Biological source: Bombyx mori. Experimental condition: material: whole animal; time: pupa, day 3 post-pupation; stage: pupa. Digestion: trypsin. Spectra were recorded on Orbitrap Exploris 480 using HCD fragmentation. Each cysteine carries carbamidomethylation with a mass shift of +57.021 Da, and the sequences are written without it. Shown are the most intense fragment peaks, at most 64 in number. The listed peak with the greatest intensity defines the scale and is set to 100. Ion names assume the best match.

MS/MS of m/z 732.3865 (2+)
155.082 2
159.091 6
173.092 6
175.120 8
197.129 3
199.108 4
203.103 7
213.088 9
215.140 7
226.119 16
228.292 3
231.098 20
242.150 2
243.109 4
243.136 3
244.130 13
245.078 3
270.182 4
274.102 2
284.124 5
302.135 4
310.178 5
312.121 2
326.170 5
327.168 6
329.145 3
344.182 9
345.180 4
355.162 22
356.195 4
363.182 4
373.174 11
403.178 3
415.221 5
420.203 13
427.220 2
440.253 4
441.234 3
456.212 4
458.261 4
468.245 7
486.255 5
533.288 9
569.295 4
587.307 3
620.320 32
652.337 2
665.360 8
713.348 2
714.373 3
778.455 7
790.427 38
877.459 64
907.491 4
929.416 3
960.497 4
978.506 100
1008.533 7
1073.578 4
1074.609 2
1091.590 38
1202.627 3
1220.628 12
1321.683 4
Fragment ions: y10 = 978.506, y9 = 877.459, y11 = 1091.590, y8 = 790.427, y6 = 620.320, b4-18 = 355.162, int. TE = 231.098, b3-18 = 226.119, y4 = 420.203, b3 = 244.130, y12 = 1220.628, b4 = 373.174, int. TE-18 = 213.088, int. TEL = 344.182, y5 = 533.288, y1 = 175.120, int. TE-28 = 203.103, b5-18 = 468.245, int. LT = 215.140, int. AT = 173.092, int. TEL-18 = 326.170, int. ATE-18 = 284.124, b5 = 486.255, int. ATEL = 415.221, y13 = 1321.683, a4 = 345.180, b6-18 = 569.295, a5 = 458.261, y11-18 = 1073.578, y3 = 363.182, y10-18 = 960.497, int. ATE = 302.135, y4-17 = 403.178, int. EL = 243.136, y12-18 = 1202.627, b6 = 587.307, int. LT-18 = 197.129, int. AT-18 = 155.082, b8-18 = 713.348, y13-18^2 = 652.337
Matches:
1. AATELTSGISLGGMR (prob. 90%)
Precursor mass error: +9.2 ppm | Bonds covered: 11 of 14 | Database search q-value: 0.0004 | Taxon: Bombyx mori | Precursor neutral mass: 1462.758 Da | Stretches of unproven order: G8-I9, G13-M14
Another precursor seems to contribute: VGLATGDAEDEQTEINQLYK (3+, m/z 732.03): b3 = 270.182, y2 = 310.178, y5 = 665.360, y7 = 907.491, y8 = 1008.533